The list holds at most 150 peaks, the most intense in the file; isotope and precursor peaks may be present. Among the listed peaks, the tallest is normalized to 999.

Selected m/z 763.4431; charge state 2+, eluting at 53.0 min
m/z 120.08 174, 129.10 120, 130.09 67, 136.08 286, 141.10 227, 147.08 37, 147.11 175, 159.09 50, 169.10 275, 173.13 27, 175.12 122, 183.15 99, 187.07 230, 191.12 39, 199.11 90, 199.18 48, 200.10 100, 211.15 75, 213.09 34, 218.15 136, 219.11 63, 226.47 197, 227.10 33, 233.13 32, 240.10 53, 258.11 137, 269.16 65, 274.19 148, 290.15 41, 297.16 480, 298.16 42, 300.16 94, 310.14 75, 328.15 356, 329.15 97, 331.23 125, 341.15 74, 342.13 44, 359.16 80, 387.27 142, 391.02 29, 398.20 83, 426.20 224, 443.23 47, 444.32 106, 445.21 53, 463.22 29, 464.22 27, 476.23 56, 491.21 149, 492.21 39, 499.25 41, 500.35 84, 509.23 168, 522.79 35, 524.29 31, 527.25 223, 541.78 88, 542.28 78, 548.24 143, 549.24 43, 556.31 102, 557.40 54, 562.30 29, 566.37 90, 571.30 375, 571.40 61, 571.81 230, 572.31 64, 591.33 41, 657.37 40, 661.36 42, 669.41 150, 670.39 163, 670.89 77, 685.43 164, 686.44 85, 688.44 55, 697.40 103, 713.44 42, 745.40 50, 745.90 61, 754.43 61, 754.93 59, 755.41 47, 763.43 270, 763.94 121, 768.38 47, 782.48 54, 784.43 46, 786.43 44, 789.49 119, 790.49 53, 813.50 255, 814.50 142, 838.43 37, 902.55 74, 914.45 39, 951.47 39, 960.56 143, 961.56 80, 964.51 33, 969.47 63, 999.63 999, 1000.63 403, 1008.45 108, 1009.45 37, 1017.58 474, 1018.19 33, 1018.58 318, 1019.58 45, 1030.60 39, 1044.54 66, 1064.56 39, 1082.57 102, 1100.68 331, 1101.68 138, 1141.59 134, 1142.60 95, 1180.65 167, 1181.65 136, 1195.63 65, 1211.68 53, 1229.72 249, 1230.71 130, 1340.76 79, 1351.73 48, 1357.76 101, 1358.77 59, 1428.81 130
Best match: PAQETPLTMLLLAK (0.90)
Monoisotopic mass: 1524.8586 Da
Explained intensity: 50%
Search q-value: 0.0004
Neutral mass: 1524.872 Da
Order taken from the database: P6-L7
Ions assigned: y1-H2O 129.10, y1-NH3 130.09, a2 141.10, y1 147.11, b2 169.10, internal-PL-CO 183.15, internal-TP 199.11, internal-AQ 200.10, internal-PL 211.15, y2 218.15, internal-QE-H2O 240.10, internal-QE 258.11, a3 269.16, b3 297.16, b3 M+1 298.16, internal-ETP-H2O 310.14, internal-ETP 328.15, y3 331.23, internal-QET-H2O 341.15, internal-QET 359.16, a4 398.20, b4 426.20, internal-PLTM 443.23, y4 444.32, a5 499.25, b5-H2O 509.23, b5 527.25, internal-PLTML 556.31, y5 557.40, y12-H2O(2+) 670.39, y12-H2O(2+) M+1 670.89, y6 688.44, prec-H2O(2+) 754.43, prec-H2O(2+) M+1 754.93, y7 789.49, y7 M+1 790.49, b8 838.43, b9-H2O 951.47, b9 969.47, y9 999.63, y9 M+1 1000.63, b10-H2O 1064.56, b10 1082.57, y10 1100.68, y10 M+1 1101.68, b11 1195.63, y11 1229.72, y11 M+1 1230.71, y12-NH3 1340.76, y12 1357.76, y12 M+1 1358.77, y13 1428.81

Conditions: Sample conditions: organism: Mycobacterium smegmatis; material: cell lysate immunoprecipitate; treatment: anti-FLAG pull-down; time: 12 h growth. Proteins were subjected to digestion with trypsin. Acquisition details: instrument orbitrap, fragmentation HCD.